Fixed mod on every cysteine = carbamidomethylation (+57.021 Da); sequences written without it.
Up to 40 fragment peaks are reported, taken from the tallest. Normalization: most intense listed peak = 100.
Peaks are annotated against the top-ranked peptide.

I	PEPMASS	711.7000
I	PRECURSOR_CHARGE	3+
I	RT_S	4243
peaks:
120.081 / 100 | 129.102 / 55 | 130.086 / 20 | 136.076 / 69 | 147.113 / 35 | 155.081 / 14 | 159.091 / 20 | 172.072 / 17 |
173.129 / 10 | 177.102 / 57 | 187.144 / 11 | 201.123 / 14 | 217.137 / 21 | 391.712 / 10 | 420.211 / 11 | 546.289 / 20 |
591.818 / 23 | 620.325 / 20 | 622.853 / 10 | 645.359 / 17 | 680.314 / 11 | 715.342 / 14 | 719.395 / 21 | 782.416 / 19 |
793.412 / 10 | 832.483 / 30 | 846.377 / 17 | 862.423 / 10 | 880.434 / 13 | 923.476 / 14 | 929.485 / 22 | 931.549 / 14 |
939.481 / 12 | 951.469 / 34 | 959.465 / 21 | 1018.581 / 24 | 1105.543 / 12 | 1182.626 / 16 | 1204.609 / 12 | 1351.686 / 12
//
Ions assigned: 147.113 y1 +K, 546.289 y5, 645.359 y6 +V, 782.416 y7 +H, 391.712 y7 2+, 929.485 y8 +F, 1182.626 y11 +PGV, 591.818 y11 2+, 680.314 b5, 880.434 b7 +IS, 951.469 b8 +A, 1105.543 b10 +PG, 1204.609 b11 +V, 1351.686 b12 +F, 129.102 y1-H2O, 130.086 y1-NH3, 862.423 b7-H2O, 923.476 a8, 155.081 int. PG, 173.129 int. IS-CO, 201.123 int. IS, 120.081 imm. F
Shortlist:
1. DNRFFISAPGVFHVGVNEK, 99%
Molecular formula: C98H145N27O27; Mass error: -1.0 ppm; Backbone bonds with an ion: 9 of 18; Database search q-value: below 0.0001; Protein match: Complement C4B (Chido/Rodgers blood group) (LOC127366977, A0A8C4ES51); Protein positions: 23-41

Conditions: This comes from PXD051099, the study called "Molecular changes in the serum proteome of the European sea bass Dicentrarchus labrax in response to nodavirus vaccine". Organism: Dicentrarchus labrax. The enzyme used for digestion was trypsin. The measurements were made on Orbitrap Exploris 480.